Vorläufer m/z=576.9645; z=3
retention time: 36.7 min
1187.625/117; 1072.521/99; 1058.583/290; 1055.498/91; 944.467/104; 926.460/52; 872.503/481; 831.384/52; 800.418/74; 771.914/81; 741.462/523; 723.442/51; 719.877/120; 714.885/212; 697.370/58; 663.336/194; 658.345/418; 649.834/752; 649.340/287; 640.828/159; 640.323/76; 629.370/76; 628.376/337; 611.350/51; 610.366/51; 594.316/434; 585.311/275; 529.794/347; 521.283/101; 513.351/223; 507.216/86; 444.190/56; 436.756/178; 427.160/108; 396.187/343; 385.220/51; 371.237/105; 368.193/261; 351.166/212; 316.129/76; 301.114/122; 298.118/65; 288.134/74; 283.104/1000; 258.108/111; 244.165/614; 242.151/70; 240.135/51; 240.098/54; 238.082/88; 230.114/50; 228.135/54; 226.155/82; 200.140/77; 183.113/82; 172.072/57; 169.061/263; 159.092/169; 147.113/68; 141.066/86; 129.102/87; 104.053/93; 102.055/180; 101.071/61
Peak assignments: 147.113 [y1 +K], 244.165 [y2 +P], 513.351 [y4 +RI], 628.376 [y5 +D], 741.462 [y6 +I], 371.237 [y6++], 872.503 [y7 +M], 436.756 [y7++], 1058.583 [y8 +W], 529.794 [y8++], 1187.625 [y9 +E], 594.316 [y9++], 658.345 [y10++ +Q], 714.885 [y11++ +L], 771.914 [y12++ +N], 800.418 [y13++ +G], 301.114 [b3 +EGN], 129.102 [y1-H2O], 226.155 [y2-H2O], 610.366 [y5-H2O], 611.350 [y5-NH3], 521.283 [y8-NH3++], 585.311 [y9-H2O++], 649.340 [y10-H2O++], 649.834 [y10-NH3++], 169.061 [b2-H2O], 283.104 [b3-H2O], 396.187 [b4-H2O], 102.055 [a1], 172.072 [internal-GN], 200.140 [internal-NL-CO], 228.135 [internal-NL], 230.114 [internal-QE-CO], 240.098 [internal-QE-H2O], 242.151 [internal-LQ], 258.108 [internal-QE], 288.134 [internal-EW-CO], 298.118 [internal-EW-H2O], 316.129 [internal-EW], 385.220 [internal-IDR], 444.190 [internal-QEW], 101.071 [Imm-Q], 104.053 [Imm-M], 159.092 [Imm-W]
Peptide candidates: {"EGNLQEWMIDRIPK": "99%"}
Modified residues: none | Error: +3.0 ppm | Bonds covered: 12 of 13 | Protein match: Glycosyl hydrolase (Amuc_1120, B2UR61) | Position in protein: 595-608 | Neutral mass: 1727.872 Da

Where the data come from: Origin (species): Akkermansia muciniphila ATCC BAA-835. Experimental condition: strain: MucT (ATCC BAA-835); material: cells; medium: basal medium; treatment: vehicle control; time: 12 h. The peptides come from proteins digested with trypsin. Data were collected with HCD fragmentation on Orbitrap Exploris 480.